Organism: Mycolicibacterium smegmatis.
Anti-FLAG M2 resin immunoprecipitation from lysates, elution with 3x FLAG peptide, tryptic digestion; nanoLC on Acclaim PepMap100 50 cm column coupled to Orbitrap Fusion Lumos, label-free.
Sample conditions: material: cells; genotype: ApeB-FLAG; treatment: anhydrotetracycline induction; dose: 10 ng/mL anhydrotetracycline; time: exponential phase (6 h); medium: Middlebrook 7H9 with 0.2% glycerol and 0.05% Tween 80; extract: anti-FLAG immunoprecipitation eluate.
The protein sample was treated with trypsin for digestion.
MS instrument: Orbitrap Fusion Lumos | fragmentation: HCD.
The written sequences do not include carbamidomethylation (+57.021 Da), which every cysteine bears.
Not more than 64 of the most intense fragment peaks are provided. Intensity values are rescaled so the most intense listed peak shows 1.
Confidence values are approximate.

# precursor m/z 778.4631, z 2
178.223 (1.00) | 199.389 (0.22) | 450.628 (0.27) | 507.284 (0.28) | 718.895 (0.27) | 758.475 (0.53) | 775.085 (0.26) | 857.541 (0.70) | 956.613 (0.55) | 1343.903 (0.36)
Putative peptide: FAGPNLVVGNTILLK
Est. probability: 0.60
Observed mass: 1554.912 Da
Ions assigned:
178.223 (1.00) none | 199.389 (0.22) none | 450.628 (0.27) none | 507.284 (0.28) none | 718.895 (0.27) none | 758.475 (0.53) y7 | 775.085 (0.26) none | 857.541 (0.70) y8 | 956.613 (0.55) y9 | 1343.903 (0.36) none